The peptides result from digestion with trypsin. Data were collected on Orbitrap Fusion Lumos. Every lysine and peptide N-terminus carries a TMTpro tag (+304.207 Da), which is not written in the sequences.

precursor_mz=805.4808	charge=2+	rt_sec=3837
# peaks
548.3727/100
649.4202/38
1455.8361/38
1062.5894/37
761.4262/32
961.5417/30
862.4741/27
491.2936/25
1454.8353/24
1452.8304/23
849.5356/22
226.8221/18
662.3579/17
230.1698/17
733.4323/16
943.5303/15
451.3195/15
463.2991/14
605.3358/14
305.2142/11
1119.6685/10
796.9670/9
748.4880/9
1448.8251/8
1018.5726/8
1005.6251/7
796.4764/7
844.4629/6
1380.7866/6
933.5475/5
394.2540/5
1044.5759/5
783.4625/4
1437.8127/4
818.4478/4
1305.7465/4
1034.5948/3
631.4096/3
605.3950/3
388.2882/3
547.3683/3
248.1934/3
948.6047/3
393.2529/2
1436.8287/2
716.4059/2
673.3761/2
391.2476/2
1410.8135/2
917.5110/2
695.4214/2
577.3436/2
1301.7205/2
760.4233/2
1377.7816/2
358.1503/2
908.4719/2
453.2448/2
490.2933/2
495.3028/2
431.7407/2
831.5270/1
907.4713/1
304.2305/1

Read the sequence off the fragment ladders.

A neutral mass of 1608.947 Da follows from the precursor at m/z 805.4808 with charge 2+.

y series from the C-terminal end, starting value H2O + H+ (19.018):
y1 451.3195: +432.3017 = K(+304.21)
y2 548.3727: +97.0532 = P
y3 649.4202: +101.0475 = T
y4 748.4880: +99.0678 = V
y5 849.5356: +101.0476 = T
y6 948.6047: +99.0691 = V
y7 1005.6251: +57.0204 = G
y8 1119.6685: +114.0434 = N
Last y ion to MH+: 490.29 = W with the terminal +304.21

b-ion series, N-terminus onward, starting at 1.007 (a proton):
b1 491.2936: +490.2863 = W with the terminal +304.21
b2 605.3358: +114.0422 = N
b3 662.3579: +57.0221 = G
b4 761.4262: +99.0683 = V
b5 862.4741: +101.0479 = T
b6 961.5417: +99.0676 = V
b7 1062.5894: +101.0477 = T
What is left from the last b ion to MH+ less water: 529.35 = maybe K(+304.21) + P; order not shown

The matching sequence is WNGVTVTPK, which has a calculated mass of 1608.948 Da.

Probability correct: 0.99
Fragment ions: intact tag = 305.2142 | y1 = 451.3195 | a1 = 463.2991 | b1 = 491.2936 | y2 = 548.3727 | a2 = 577.3436 | b2 = 605.3358 | y3-H2O = 631.4096 | y3 = 649.4202 | b3 = 662.3579 | a4 = 733.4323 | y4 = 748.4880 | b4 = 761.4262 | parent-H2O(2+) = 796.4764 | parent-NH3(2+) = 796.9670 | y5-H2O = 831.5270 | b5-H2O = 844.4629 | y5 = 849.5356 | b5 = 862.4741 | a6 = 933.5475 | b6-H2O = 943.5303 | y6 = 948.6047 | b6 = 961.5417 | y7 = 1005.6251 | a7 = 1034.5948 | b7-H2O = 1044.5759 | b7 = 1062.5894 | y8 = 1119.6685